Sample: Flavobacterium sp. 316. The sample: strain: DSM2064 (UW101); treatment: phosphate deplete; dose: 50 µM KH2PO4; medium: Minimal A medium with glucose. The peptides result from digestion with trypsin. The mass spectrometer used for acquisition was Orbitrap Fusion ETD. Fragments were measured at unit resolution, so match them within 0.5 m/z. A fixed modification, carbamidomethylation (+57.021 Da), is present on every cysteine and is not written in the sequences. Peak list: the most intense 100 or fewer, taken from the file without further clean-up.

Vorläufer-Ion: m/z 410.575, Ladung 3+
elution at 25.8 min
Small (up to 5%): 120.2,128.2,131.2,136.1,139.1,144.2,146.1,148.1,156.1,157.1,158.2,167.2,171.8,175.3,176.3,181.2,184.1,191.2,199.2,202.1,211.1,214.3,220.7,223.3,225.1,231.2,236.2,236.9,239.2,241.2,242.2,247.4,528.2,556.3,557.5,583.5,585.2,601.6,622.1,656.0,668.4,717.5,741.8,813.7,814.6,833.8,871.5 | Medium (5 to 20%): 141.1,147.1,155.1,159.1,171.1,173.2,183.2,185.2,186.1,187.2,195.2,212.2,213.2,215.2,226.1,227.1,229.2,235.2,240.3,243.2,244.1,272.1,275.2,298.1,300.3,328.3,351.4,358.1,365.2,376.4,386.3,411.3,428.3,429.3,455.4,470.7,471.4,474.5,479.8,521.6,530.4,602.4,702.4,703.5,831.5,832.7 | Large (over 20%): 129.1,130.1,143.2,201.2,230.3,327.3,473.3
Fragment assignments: 129.1 is y1-H2O; 201.2 is y5+++; 473.3 is y4; 143.2 is a2; 147.1 is y1; 171.1 is b2; 702.4 is y6; 474.5 is y4 isotope; 831.5 is y7; 275.2 is y2; 376.4 is y3; 528.2 is b5
Proposed sequence: VADLETKPTKK, probability 0.99
Elemental formula: C54H96N14O18
Calculated mass: 1228.7027 Da
Share of listed intensity explained: 35%
Backbone bonds with an ion: 8 of 10